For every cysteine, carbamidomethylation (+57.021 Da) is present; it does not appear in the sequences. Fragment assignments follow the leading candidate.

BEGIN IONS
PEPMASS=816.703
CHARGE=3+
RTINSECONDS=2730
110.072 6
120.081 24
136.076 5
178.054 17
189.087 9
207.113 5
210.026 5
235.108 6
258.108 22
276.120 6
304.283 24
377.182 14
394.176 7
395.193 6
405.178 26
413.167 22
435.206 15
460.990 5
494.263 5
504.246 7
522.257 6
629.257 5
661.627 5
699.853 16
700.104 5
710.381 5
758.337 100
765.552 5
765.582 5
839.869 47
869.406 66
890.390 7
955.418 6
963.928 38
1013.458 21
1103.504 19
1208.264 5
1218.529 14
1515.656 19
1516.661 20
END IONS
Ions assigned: 869.41: y8, 435.21: y8(2+), 1103.50: y10, 1218.53: y11, 1515.66: y14, 758.34: y14(2+), 839.87: y15(2+), 890.39: y16(2+), 963.93: y17(2+), 1013.46: y18(2+), 189.09: b2, 276.12: b3, 522.26: b5, 955.42: y17-17(2+), 258.11: b3-18, 405.18: b4-18, 504.25: b5-18, 494.26: a5, 207.11: internal-SF-28, 235.11: internal-SF, 413.17: internal-PEAD, 110.07: immonium H, 120.08: immonium F, 136.08: immonium Y, 1516.66: y14 isotope
Leading candidate: TSSFVFTYPEADSFPSCAAAHR
Confidence: 90%
Modifications: only the fixed ones; Formula: C109H154N28O35S; Theoretical neutral mass: 2447.0852 Da; Share of listed intensity explained: 80%; Protein match: Protein c-Fos (FOS, P01100); Location: 338-359; Precursor neutral mass: 2447.087 Da; Order taken from the database: T1-S2, P9-A11, S13-F14, P15-R22

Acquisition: In terms of species, the sample is from Homo sapiens. The sample: strain: U2OS; material: cells; method: Q Exactive HF; fraction: F5. Fragmentation = HCD.